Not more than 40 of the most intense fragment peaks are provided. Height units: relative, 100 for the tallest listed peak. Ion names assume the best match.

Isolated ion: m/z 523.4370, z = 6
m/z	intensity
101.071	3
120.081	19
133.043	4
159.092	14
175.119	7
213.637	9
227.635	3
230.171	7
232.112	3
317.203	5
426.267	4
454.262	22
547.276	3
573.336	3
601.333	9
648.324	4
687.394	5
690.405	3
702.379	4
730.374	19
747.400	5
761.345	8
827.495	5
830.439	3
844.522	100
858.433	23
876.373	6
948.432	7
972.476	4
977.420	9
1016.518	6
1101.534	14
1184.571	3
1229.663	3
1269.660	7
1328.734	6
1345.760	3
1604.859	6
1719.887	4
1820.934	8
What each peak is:
* 175.119 = y1
* 844.522 = y5
* 1345.760 = y9
* 1604.859 = y11
* 1719.887 = y12
* 1820.934 = y13
* 317.203 = b1
* 454.262 = b2
* 227.635 = b2^2
* 601.333 = b3
* 730.374 = b4
* 858.433 = b5
* 1101.534 = b7
* 827.495 = y5-NH3
* 1229.663 = y8-NH3
* 1328.734 = y9-NH3
* 1184.571 = b8-H2O
* 426.267 = a2
* 573.336 = a3
* 702.379 = a4
* 830.439 = a5
* 101.071 = immonium Q
* 120.081 = immonium F
* 133.043 = immonium C(cam)
* 159.092 = immonium W
* 230.171 = intact tag
Ranking:
  [TMT6plex]-SHFEQWGTLTDC[Carbamidomethyl]VVMRDPNTK[TMT6plex]R | 99%
Elemental formula: C130[13C]8H217N37[15N]2O40S2; Precursor mass error: -0.4 ppm; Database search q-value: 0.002; Measured neutral mass: 3134.578 Da

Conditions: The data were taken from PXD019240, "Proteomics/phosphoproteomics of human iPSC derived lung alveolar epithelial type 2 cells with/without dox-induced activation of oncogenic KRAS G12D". The biological material was derived from Homo sapiens. The sample: strain: iPSC line with NKX2-1 GFP and SFTPC tdTomato reporters; material: iPSC-derived alveolar epithelial type 2 cells; genotype: doxycycline-inducible KRAS G12D in AAVS1; extract: whole proteome; tmt mix: doxycycline vs vehicle. Cleavage enzyme: trypsin. MS/MS acquired on Q Exactive HF-X. Fragment peaks have been charge-reduced to 1+ wherever their charge could be determined.